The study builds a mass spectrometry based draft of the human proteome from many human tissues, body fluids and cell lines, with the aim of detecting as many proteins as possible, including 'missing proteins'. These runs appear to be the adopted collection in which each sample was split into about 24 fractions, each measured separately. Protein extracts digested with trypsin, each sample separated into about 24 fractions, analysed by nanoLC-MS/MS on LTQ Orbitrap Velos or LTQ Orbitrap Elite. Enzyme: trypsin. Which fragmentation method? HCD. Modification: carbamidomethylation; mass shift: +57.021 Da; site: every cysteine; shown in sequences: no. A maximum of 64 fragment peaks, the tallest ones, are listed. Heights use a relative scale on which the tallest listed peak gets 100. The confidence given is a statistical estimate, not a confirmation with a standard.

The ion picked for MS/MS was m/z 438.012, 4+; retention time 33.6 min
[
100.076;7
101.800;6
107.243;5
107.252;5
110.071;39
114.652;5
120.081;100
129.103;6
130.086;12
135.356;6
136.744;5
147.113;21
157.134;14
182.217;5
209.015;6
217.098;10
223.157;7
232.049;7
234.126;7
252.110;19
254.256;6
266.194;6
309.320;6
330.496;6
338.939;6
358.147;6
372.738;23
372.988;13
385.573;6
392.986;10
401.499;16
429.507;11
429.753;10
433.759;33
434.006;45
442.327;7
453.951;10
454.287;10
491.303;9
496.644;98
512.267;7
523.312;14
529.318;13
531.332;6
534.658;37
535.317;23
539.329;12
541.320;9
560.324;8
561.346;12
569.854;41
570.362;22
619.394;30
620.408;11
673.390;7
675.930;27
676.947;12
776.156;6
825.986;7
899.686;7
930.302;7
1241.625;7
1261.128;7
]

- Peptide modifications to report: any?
  No reportable modification.

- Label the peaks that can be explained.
  147.113 y1 +K, 560.324 y4 +QRE, 673.390 y5 +L, 569.854 y9++, 619.394 y10++ +V, 675.930 y11++ +L, 496.644 y12+++ +H, 534.658 y13+++ +N, 512.267 b4, 129.103 y1-H2O, 130.086 y1-NH3, 561.346 y9-NH3++, 234.126 a2, 433.759 parent-NH3++++, 252.110 NH internal, 110.071 imm H, 120.081 imm F, 434.006 parent-NH3++++ isotope

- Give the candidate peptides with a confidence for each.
  FNHLVPRLVLQREK
Certainty: 99%
Competing matches: none found

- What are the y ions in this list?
  y1, y4, y5, y9, y10, y11, y12 and y13.